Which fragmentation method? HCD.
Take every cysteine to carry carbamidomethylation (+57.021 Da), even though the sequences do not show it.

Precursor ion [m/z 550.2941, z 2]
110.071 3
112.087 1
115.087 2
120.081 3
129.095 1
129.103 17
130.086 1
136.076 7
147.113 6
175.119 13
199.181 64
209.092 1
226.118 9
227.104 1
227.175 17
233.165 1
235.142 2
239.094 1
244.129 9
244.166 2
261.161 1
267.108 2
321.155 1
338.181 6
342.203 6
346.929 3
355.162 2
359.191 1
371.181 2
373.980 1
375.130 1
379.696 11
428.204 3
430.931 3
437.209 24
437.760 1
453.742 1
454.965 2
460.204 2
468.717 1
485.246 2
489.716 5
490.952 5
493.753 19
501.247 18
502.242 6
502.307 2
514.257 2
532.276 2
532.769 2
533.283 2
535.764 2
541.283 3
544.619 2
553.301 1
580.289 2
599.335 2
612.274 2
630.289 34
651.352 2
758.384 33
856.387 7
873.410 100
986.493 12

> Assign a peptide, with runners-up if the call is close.
1. LIDKEYYR (confident)

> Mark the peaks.
  175.119 y1
  338.181 y2
  501.247 y3
  630.289 y4
  758.384 y5
  379.696 y5^2
  873.410 y6
  437.209 y6^2
  986.493 y7
  493.753 y7^2
  227.175 b2
  342.203 b3
  599.335 b5
  321.155 y2-NH3
  612.274 y4-H2O
  371.181 y5-NH3^2
  856.387 y6-NH3
  428.204 y6-H2O^2
  199.181 a2
  541.283 parent-H2O^2
  244.129 internal DK
  112.087 Imm-R-NH3
  136.076 Imm-Y

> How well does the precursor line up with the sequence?
The mass error is +2.4 ppm, as the calculated m/z is 550.2928.

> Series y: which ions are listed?
y1, y2, y3, y4, y5, y6 and y7.